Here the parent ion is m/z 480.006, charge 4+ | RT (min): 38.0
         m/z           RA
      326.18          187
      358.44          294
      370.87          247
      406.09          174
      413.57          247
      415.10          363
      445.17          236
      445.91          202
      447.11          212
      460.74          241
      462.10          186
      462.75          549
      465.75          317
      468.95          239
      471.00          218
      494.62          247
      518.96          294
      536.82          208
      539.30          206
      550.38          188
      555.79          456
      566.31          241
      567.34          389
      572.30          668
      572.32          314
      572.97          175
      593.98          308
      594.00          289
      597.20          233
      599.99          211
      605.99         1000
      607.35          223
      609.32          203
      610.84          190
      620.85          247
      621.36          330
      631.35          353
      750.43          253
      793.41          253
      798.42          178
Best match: TTTDFIKSVIGHLHPHGG - 90%
Elemental formula: C86H133N25O25; Calculated monoisotopic mass: 1915.9904 Da; Explained intensity: 31%; Bonds covered: 5 of 17; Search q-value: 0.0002; Organism: Mus musculus; Measured neutral mass: 1915.995 Da; Residues whose order the peaks leave open: T3-I6, S8-V9, I10-G18
Peak identities: y11+++ 370.87 | y12+++ 413.57 | y9++ 462.75 | y11++ 555.79 | y16+++ 572.30 | y17+++ 605.99 | y12-H2O++ 610.84 | y15-H2O++ 798.42

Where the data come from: Sampled organism(s): Mus musculus. Experimental condition: material: liver; extract: endogenous peptide extract. Was there a digestion step? No, the peptides were measured without protease treatment. The measurements were made on timsTOF HT.